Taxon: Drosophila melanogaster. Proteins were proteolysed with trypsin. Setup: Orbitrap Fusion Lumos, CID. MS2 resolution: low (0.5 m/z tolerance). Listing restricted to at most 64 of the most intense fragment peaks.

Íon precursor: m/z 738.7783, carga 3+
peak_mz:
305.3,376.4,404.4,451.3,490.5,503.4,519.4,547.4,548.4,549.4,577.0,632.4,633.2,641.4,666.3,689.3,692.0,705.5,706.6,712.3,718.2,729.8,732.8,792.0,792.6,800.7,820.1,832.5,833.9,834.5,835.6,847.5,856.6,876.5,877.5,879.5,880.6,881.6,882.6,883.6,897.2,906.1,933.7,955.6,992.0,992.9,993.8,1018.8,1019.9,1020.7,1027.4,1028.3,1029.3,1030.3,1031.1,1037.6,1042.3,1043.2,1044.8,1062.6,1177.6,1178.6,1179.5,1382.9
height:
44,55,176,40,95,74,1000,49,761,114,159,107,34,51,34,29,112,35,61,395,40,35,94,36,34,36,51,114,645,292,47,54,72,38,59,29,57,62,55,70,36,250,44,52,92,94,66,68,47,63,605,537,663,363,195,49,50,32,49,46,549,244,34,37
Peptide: (+304.21)-VVETVTEDGK(+304.21)PK(+304.21)
Reliability: 99%
Could also be: nothing close
Mods: a TMTpro tag on the N-terminus, a TMTpro tag on K10 and a TMTpro tag on K12
Chemical formula: C80[13C]21H171N17[15N]6O30
Calculated mass: 2213.3089 Da
Error: +1.9 ppm
Intensity explained: 50%
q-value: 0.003
Protein match: Titin (sls, Q9I7U4)
Taxon: Drosophila melanogaster
Order not fixed by the main ion series: T4-V5, G9-K10
Assignments: 376.4 [a1], 404.4 [b1], 451.3 [y1], 503.4 [b2], 519.4 [y4^2+], 548.4 [y2], 549.4 [y2 isotope], 577.0 [y5^2+], 632.4 [b3], 633.2 [b3 isotope], 641.4 [y6^2+], 692.0 [y7^2+], 792.0 [y9^2+], 832.5 [b5], 833.9 [b10^2+], 856.6 [y10^2+], 906.1 [y11^2+], 1020.7 [y4-NH3], 1037.6 [y4], 1062.6 [b7], 1177.6 [b8], 1178.6 [b8 isotope], 1382.9 [y7]